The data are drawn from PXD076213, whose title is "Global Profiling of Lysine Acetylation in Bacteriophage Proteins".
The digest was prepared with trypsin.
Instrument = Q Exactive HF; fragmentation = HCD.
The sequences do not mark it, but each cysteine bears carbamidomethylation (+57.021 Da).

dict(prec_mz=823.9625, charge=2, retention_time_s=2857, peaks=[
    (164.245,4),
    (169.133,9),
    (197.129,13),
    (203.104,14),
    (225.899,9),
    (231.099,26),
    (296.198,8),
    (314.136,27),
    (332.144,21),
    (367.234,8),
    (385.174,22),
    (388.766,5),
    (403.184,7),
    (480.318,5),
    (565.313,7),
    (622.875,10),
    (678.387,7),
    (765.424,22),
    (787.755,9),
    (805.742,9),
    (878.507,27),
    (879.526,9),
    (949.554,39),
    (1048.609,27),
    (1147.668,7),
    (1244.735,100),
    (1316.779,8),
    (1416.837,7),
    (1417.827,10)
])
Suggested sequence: TETAPVVALSILNYR (0.99)
Formula: C74H123N19O23 | Calculated mass: 1645.9039 Da | Mass error: +4.0 ppm | Matched intensity: 87% | Neutral mass: 1645.910 Da
Matched peaks:
169.13  PV-CO internal
197.13  PV internal
203.10  a(2)
231.10  b(2)
296.20  PVV internal
314.14  b(3)-H2O
332.14  b(3)
367.23  APVV internal
385.17  b(4)-H2O
403.18  b(4)
480.32  PVVAL internal
565.31  y(4)
622.88  y(11)^2
678.39  y(5)
765.42  y(6)
878.51  y(7)
949.55  y(8)
1048.61  y(9)
1147.67  y(10)
1244.74  y(11)
1416.84  y(13)